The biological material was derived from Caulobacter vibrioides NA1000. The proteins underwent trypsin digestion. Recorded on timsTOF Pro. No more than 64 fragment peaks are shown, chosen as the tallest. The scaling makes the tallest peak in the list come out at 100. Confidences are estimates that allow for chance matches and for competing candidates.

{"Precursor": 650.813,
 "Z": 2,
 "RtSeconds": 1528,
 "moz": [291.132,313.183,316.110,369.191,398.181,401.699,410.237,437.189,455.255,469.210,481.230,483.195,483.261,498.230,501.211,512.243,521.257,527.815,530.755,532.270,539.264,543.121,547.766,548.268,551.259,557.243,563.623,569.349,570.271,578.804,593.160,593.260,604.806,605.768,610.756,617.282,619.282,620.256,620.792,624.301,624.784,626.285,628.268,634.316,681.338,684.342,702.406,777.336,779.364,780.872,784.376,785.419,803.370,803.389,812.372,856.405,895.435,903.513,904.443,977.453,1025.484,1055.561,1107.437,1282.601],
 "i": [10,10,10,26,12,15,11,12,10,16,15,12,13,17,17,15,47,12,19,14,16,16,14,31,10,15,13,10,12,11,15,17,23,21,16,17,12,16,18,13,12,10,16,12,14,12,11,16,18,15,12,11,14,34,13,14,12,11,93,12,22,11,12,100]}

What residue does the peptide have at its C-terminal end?
R = arginine.

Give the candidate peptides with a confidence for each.
STAHTAGWQWR
Match confidence: confident, 99%

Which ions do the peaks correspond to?
mz,ion
498.230,b5
512.243,y8-H2O^2+
521.257,y8^2+
547.766,y9-H2O^2+
548.268,y9-NH3^2+
551.259,b6-H2O
626.285,b7
784.376,a8
803.389,y6
812.372,b8
904.443,y7

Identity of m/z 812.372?
The peak at m/z 812.372 belongs to b8, i.e. the first 8 residues (STAHTAGW), charge 1+.

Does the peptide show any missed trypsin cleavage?
Missed cleavages: none.

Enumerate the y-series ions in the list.
y6, y7 and y8.